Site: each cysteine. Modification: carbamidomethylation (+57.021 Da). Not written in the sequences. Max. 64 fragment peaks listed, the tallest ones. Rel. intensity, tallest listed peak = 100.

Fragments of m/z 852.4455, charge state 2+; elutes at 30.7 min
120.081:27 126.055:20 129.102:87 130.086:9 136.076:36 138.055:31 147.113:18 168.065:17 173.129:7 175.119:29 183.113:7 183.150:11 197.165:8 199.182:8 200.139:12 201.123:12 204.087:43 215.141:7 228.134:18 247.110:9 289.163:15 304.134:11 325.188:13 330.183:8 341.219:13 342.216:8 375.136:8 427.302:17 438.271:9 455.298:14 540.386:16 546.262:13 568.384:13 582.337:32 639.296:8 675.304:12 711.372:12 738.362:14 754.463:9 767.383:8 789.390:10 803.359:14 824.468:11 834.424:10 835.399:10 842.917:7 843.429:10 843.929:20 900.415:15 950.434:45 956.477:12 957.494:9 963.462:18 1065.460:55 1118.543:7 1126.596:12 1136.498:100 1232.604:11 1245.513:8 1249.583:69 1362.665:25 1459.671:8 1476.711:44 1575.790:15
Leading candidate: KVNLLADFQEQENR
Reliability: 80%
Lower-ranked matches: KVNILADFQEQENR, 10%
These differ only by I and L, which have the same mass.
Measured neutral mass: 1702.876 Da
What each peak is (first sequence):
- y1, 175.119
- y2, 289.163
- y4, 546.262
- y5, 675.304
- y6, 803.359
- y7, 950.434
- y8, 1065.460
- y9, 1136.498
- y10, 1249.583
- y11, 1362.665
- y12, 1476.711
- y13, 1575.790
- b3, 342.216
- b4, 455.298
- b5, 568.384
- y12-NH3, 1459.671
- b3-NH3, 325.188
- b4-NH3, 438.271
- a4, 427.302
- a5, 540.386
- precursor-H2O++, 843.429
- precursor-NH3++, 843.929
- NL-CO internal, 200.139
- NL internal, 228.134
- NLL internal, 341.219
- imm. F, 120.081

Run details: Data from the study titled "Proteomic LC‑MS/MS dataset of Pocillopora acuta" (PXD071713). Derived from Pocillopora acuta. Sample conditions: material: whole larvae (pool of 10); time: stage 4 settler. Digestion protease: trypsin. Spectra from Q Exactive HF, fragmentation method HCD.